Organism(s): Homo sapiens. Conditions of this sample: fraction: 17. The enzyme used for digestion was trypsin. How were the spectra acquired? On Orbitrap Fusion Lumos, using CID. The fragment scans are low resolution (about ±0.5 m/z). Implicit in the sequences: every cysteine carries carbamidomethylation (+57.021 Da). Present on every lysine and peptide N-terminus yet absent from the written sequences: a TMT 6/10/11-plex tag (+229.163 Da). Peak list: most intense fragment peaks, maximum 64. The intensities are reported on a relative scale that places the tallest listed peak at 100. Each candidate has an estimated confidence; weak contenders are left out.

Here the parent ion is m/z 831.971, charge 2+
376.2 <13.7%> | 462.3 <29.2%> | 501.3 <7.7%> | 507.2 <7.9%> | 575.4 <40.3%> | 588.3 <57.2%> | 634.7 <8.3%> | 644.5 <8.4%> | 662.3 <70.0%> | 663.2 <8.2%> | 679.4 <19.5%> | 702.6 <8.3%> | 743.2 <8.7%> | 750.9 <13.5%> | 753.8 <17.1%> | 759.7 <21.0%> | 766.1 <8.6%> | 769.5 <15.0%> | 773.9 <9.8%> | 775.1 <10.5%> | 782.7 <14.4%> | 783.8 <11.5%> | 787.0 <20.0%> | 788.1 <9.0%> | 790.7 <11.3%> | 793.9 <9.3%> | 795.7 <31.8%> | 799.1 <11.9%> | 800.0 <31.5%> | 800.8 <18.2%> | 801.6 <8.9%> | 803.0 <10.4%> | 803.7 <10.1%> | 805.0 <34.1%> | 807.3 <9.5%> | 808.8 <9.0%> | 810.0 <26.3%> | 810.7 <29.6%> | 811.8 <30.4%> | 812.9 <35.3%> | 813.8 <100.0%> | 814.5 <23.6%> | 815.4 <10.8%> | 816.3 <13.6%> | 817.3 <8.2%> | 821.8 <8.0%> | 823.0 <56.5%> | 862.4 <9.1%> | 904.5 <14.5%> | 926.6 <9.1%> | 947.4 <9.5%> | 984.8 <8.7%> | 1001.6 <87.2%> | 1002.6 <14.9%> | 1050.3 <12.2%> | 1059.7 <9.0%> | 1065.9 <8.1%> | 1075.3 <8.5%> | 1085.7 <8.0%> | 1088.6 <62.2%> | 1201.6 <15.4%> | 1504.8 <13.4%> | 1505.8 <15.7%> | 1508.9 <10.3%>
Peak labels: 376.2 = y1, 462.3 = b2, 501.3 = y7^2+, 507.2 = y2, 575.4 = b3, 662.3 = b4, 663.2 = b4 isotope, 679.4 = y4, 807.3 = y5, 823.0 = prec-H2O^2+, 904.5 = y6, 1001.6 = y7, 1002.6 = y7 isotope, 1085.7 = b8, 1088.6 = y8, 1201.6 = y9
Peptide: TMISPPQTAMK
Estimated confidence: 99%
Other candidates: none close
Mods: only the fixed ones
Monoisotopic mass: 1661.9250 Da
Intensity explained: 36%
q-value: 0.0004
Source protein: Tetratricopeptide repeat protein 12 (TTC12, Q9H892)
Residues: 64-74